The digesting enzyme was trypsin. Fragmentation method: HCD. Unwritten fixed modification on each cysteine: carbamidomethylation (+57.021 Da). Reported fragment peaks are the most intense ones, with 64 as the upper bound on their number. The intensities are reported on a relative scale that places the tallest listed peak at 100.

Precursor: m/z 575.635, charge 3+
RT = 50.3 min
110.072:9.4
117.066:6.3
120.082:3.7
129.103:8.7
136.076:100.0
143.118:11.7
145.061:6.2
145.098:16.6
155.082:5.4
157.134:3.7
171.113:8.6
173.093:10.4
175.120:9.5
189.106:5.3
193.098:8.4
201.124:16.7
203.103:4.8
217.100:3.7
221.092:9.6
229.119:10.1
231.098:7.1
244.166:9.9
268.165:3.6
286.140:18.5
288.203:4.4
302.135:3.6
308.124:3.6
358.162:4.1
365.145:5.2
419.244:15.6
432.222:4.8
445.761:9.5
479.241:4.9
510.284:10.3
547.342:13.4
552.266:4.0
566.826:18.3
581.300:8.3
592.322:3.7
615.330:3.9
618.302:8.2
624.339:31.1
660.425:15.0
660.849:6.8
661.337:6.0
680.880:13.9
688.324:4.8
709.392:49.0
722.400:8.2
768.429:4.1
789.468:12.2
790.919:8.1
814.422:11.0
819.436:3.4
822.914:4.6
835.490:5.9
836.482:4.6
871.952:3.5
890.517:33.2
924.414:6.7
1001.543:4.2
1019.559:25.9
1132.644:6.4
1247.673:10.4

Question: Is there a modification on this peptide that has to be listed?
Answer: None to report.

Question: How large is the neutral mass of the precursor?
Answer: M = (m/z − 1.00728) × 3 = 1723.883 Da.

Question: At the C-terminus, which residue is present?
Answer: Arginine, i.e. R.

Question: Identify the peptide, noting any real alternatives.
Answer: SGYGLDLETELKMLR
Posterior probability: 0.99
Also possible: nothing close

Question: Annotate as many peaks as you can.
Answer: y1 = 175.120; y2 = 288.203; y3 = 419.244; y4 = 547.342; y5 = 660.425; y6 = 789.468; y7 = 890.517; y7^2+ = 445.761; y8 = 1019.559; y8^2+ = 510.284; y9 = 1132.644; y9^2+ = 566.826; y10 = 1247.673; y10^2+ = 624.339; y11^2+ = 680.880; y12^2+ = 709.392; y13^2+ = 790.919; y14^2+ = 819.436; b2 = 145.061; b3 = 308.124; b4 = 365.145; y8-H2O = 1001.543; y10-H2O^2+ = 615.330; a2 = 117.066; GL-CO internal = 143.118; GL internal = 171.113; GY-CO internal = 193.098; LD-CO internal = 201.124; ET-CO internal = 203.103; GY internal = 221.092; LD internal = 229.119; ET internal = 231.098; GLD internal = 286.140; DLE internal = 358.162; imm Y = 136.076